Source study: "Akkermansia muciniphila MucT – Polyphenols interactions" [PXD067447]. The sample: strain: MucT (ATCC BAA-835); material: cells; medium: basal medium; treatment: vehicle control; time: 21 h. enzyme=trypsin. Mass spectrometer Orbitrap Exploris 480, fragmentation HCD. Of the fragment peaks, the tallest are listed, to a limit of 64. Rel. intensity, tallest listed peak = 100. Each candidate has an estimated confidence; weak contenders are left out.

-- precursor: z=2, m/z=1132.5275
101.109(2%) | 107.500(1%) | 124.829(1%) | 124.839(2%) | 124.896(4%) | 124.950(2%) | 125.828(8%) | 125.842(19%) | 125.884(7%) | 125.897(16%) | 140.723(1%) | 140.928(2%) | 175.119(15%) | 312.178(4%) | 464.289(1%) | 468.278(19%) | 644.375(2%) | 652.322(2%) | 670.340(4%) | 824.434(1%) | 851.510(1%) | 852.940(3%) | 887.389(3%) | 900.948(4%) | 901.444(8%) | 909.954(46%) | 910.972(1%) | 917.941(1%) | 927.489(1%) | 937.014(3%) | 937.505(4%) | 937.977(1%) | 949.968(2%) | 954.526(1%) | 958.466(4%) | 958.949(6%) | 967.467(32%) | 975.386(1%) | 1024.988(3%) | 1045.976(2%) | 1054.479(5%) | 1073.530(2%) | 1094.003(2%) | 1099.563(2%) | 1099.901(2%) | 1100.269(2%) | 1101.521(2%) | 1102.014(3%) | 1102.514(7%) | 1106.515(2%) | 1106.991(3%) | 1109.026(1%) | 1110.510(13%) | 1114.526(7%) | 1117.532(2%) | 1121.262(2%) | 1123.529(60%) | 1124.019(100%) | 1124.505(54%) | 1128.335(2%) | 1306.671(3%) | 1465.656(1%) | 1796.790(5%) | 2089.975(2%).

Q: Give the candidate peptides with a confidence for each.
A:
1. TNDDNGLMNFSKKESDRHR	firm

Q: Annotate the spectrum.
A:
| m/z | ion |
|---|---|
| 101.11 | imm(K) |
| 175.12 | y1 |
| 312.18 | y2 |
| 468.28 | y3 |
| 652.32 | y5-H2O |
| 670.34 | y5 |
| 824.43 | y13^2 |
| 852.94 | y14^2 |
| 900.95 | y15-H2O^2 |
| 901.44 | y15-NH3^2 |
| 909.95 | y15^2 |
| 927.49 | y7 |
| 958.47 | y16-H2O^2 |
| 958.95 | y16-NH3^2 |
| 967.47 | y16^2 |
| 975.39 | b9 |
| 1024.99 | y17^2 |
| 1123.53 | precursor-H2O^2 |
| 1124.02 | precursor-NH3^2 |
| 1465.66 | b13 |
| 1796.79 | b16 |
| 2089.98 | b18 |

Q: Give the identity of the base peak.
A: It is precursor-NH3^2 at m/z 1124.019: the whole peptide after loss of ammonia.